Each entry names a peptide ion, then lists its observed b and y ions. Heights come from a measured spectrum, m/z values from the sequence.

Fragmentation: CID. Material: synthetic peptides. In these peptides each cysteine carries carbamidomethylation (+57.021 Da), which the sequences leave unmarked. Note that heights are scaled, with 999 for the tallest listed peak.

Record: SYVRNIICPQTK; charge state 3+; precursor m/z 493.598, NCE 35
147.113	10	y1
237.140	10	y4^2
248.160	8	y2
251.103	101	b2
253.640	3	b4^2
310.661	26	b5^2
317.155	83	y5^2
350.171	13	b3
367.203	303	b6^2
373.697	91	y6^2
376.219	14	y3
423.745	244	b7^2
430.239	23	y7^2
473.272	264	y4
503.761	46	b8^2
506.272	31	b4
552.287	9	b9^2
565.311	71	y9^2
614.845	999	y10^2
616.316	62	b10^2
620.315	35	b5
633.302	772	y5
666.840	42	b11^2
696.377	21	y11^2
733.399	218	b6
746.387	179	y6
846.483	53	b7
859.471	2	y7
1006.514	6	b8

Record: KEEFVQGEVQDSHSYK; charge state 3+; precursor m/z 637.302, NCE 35
194.097	3	b3^2
199.108	2	y3^2
258.145	36	b2
267.632	10	b4^2
267.637	10	y4^2
310.176	36	y2
311.153	49	y5^2
317.166	7	b5^2
368.667	79	y6^2
381.195	17	b6^2
387.187	37	b3
397.208	122	y3
409.706	20	b7^2
432.696	61	y7^2
474.227	65	b8^2
482.230	282	y8^2
523.761	29	b9^2
534.256	123	b4
534.267	123	y4
546.751	12	y9^2
575.262	174	y10^2
621.299	205	y5
633.324	8	b5
645.304	7	b11^2
688.820	57	b12^2
688.826	57	y12^2
736.326	375	y6
757.350	61	b13^2
761.383	144	b6
762.360	257	y13^2
800.866	48	b14^2
818.404	168	b7
864.385	494	y7
891.402	999	y15^2
947.447	338	b8
963.453	197	y8
1046.515	90	b9
1092.496	20	y9
1149.517	133	y10
1174.574	10	b10
1277.576	18	y11
1289.601	18	b11
1376.633	14	b12
1376.644	14	y12
1523.713	1	y13
1600.724	1	b14

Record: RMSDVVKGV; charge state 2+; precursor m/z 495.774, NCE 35
175.108	43	y2
201.639	1	y4^2
251.173	2	y5^2
288.149	3	b2
295.142	2	b5^2
303.203	201	y3
344.676	2	b6^2
352.203	1	y7^2
375.181	3	b3
402.271	34	y4
408.723	23	b7^2
437.234	227	b8^2
490.208	137	b4
501.340	25	y5
589.276	150	b5
616.366	2	y6
688.345	999	b6
703.398	3	y7
816.440	157	b7
834.439	6	y8
873.461	4	b8

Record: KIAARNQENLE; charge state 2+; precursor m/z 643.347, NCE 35
242.186	25	b2
261.145	36	y2
313.223	14	b3
375.187	21	y3
384.261	15	b4
391.735	13	b7^2
456.257	55	b8^2
487.239	32	y8^2
513.278	347	b9^2
522.757	7	y9^2
540.362	62	b5
569.820	999	b10^2
579.299	79	y10^2
632.289	7	y5
654.405	46	b6
746.332	15	y6
782.463	97	b7
902.433	60	y7
911.506	185	b8
973.470	110	y8
1025.549	61	b9
1044.507	458	y9
1138.633	13	b10
1157.591	203	y10

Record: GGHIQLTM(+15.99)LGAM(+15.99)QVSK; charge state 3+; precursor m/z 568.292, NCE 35
167.110	3	y3^2
183.100	9	b4^2
231.140	6	y4^2
234.145	174	y2
247.130	3	b5^2
252.109	16	b3
303.672	6	b6^2
304.657	18	y5^2
333.213	48	y3
340.176	41	y6^2
354.195	38	b7^2
365.193	20	b4
368.687	129	y7^2
425.229	171	y8^2
427.713	379	b8^2
461.272	142	y4
484.255	715	b9^2
493.252	54	b5
498.746	315	y9^2
512.766	465	b10^2
548.284	226	b11^2
549.270	264	y10^2
605.812	33	y11^2
606.336	98	b6
608.307	204	y5
621.802	94	b12^2
669.841	52	y12^2
679.344	359	y6
685.831	103	b13^2
707.383	163	b7
726.383	133	y13^2
735.366	788	b14^2
736.366	999	y7
778.882	423	b15^2
794.913	14	y14^2
823.424	9	y15^2
849.450	280	y8
854.419	206	b8
967.503	89	b9
996.485	50	y9
1024.524	17	b10
1095.562	8	b11
1097.533	1	y10
1210.617	1	y11
1242.597	3	b12
1370.656	1	b13

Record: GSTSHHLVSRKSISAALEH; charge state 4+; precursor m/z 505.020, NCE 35
143.063	1	y2^2
145.061	8	b2
156.077	106	y1
203.091	1	b6^3
235.124	19	y4^2
235.603	19	b5^2
240.786	1	b7^3
246.108	6	b3
273.808	1	b8^3
285.119	20	y2
304.133	9	b6^2
314.158	18	y6^2
354.853	2	b10^3
360.675	53	b7^2
370.701	9	y7^2
397.551	9	b11^3
398.203	57	y3
400.223	17	y11^3
410.209	56	b8^2
414.217	8	y8^2
433.246	34	y12^3
453.725	44	b9^2
469.241	446	y4
470.199	62	b5
470.940	162	y13^3
478.264	66	y9^2
493.267	165	b14^3
516.627	134	y14^3
516.946	134	b15^3
531.776	17	b10^2
540.278	73	y5
556.315	44	y10^2
562.313	233	y15^3
578.320	103	b17^3
591.324	457	y16^3
595.823	45	b11^2
599.831	90	y11^2
607.258	67	b6
621.334	222	b18^3
625.006	999	y17^3
627.310	115	y6
639.339	37	b12^2
649.365	217	y12^2
654.017	38	y18^3
695.881	43	b13^2
705.907	87	y13^2
720.342	7	b7
739.397	24	b14^2
740.394	12	y7
774.436	40	y14^2
774.916	54	b15^2
810.434	53	b16^2
819.411	10	b8
827.426	9	y8
842.966	5	y15^2
866.976	47	b17^2
931.498	1	b18^2
955.521	2	y9
980.522	1	y18^2
1062.544	3	b10
1111.622	1	y10

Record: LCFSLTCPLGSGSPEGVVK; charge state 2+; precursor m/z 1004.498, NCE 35
345.250	17	y3
402.271	41	y4
421.190	28	b3
430.230	8	y9^2
458.740	13	y10^2
508.222	21	b4
515.282	16	y11^2
531.314	15	y5
621.307	70	b5
628.366	199	y6
643.824	39	y13^2
694.348	51	y14^2
715.398	147	y7
722.354	74	b6
750.890	23	y15^2
772.420	213	y8
794.406	31	y16^2
859.452	236	y9
867.940	180	y17^2
882.385	135	b7
916.473	402	y10
947.956	73	y18^2
979.438	41	b8
1029.557	47	y11
1092.522	132	b9
1126.610	999	y12
1149.543	91	b10
1236.575	74	b11
1286.641	432	y13
1293.597	67	b12
1380.629	137	b13
1387.689	446	y14
1477.681	12	b14
1500.773	72	y15
1587.805	78	y16
1606.724	44	b15
1663.745	49	b16
1734.873	25	y17
1762.814	61	b17
1861.882	66	b18

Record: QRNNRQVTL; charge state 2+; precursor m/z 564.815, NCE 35
233.150	172	y2
257.130	2	b4^2
285.167	61	b2
308.692	4	y5^2
332.218	8	y3
335.181	140	b5^2
399.210	183	b3
422.735	18	y7^2
448.744	93	b7^2
460.277	123	y4
499.268	999	b8^2
500.786	187	y8^2
513.253	59	b4
616.378	48	y5
669.354	92	b5
730.421	83	y6
797.413	1	b6
844.464	224	y7
896.481	2	b7
997.529	1	b8

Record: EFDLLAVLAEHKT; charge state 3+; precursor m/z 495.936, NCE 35
193.113	1	y3^2
248.160	12	y2
257.635	2	y4^2
277.118	3	b2
293.153	28	y5^2
349.695	121	y6^2
385.219	14	y3
392.145	1	b3
399.229	209	y7^2
434.748	916	y8^2
505.229	1	b4
514.262	15	y4
547.832	371	y10^2
585.299	49	y5
605.346	999	y11^2
618.313	1	b5
619.824	1	b11^2
683.872	7	b12^2
689.350	1	b6
698.383	54	y6
788.419	1	b7
797.452	33	y7
868.489	4	y8
901.503	1	b8
972.540	1	b9
981.573	1	y9
1101.583	1	b10
1238.642	1	b11